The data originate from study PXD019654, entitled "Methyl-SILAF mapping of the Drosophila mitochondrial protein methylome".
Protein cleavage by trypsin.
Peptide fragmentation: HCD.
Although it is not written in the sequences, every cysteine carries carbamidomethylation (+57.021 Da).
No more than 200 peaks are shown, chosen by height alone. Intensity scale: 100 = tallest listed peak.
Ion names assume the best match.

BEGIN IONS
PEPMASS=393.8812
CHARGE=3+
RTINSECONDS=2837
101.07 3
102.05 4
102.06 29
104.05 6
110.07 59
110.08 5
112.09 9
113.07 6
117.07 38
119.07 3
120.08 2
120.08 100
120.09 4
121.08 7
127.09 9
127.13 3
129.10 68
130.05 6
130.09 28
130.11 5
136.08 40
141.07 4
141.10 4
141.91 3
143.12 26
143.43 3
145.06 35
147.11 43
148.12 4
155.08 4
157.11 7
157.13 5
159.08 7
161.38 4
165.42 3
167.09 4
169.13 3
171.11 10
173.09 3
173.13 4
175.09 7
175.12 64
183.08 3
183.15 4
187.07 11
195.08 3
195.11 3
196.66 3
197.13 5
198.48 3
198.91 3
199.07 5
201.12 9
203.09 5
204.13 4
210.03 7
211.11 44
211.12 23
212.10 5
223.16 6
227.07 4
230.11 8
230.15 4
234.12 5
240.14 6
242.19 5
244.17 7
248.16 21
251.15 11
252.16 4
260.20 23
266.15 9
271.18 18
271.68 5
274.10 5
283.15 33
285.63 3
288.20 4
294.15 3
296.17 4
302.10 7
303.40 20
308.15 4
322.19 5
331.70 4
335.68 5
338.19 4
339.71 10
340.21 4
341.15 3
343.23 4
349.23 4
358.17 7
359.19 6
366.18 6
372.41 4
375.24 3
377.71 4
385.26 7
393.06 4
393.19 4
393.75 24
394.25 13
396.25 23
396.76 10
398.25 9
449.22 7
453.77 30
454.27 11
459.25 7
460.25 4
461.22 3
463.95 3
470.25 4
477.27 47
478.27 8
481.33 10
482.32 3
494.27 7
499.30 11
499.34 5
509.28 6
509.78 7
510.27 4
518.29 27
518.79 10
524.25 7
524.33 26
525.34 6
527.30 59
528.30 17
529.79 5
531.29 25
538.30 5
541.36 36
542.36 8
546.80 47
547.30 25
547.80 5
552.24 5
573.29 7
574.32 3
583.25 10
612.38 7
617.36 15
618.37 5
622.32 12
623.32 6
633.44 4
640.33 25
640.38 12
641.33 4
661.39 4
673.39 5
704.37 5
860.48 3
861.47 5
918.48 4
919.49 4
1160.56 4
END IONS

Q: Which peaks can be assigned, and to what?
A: y1 175.12 | y4 541.36 | y4(2+) 271.18 | y5(2+) 339.71 | y6(2+) 396.25 | y7(2+) 453.77 | y8(2+) 518.29 | y9(2+) 546.80 | b2 145.06 | b3 274.10 | y1-18 157.11 | y4-17 524.33 | y5-17 661.39 | y8-18(2+) 509.28 | a2 117.07 | internal-GED 302.10 | internal-DLH 366.18 | E immonium 102.06 | H immonium 110.07 | R-17 immonium 112.09 | y4(2+) isotope 271.68 | y5(2+) isotope 340.21 | y6(2+) isotope 396.76 | y7(2+) isotope 454.27 | y8-18(2+) isotope 509.78 | y8(2+) isotope 518.79 | y4-17 isotope 525.34 | y4 isotope 542.36 | y9(2+) isotope 547.30 | y9(2+) 2nd isotope 547.80

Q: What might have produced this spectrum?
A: SGEDLHPIRR
Confidence in the match: very high

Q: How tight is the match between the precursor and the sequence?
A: The calculated value is m/z 393.8791, and the resulting error is +5.2 ppm.

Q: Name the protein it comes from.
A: FAD-dependent oxidoreductase domain-containing protein 1 homolog (l(2)37Bb, Q9VJ10), residues 33 to 42.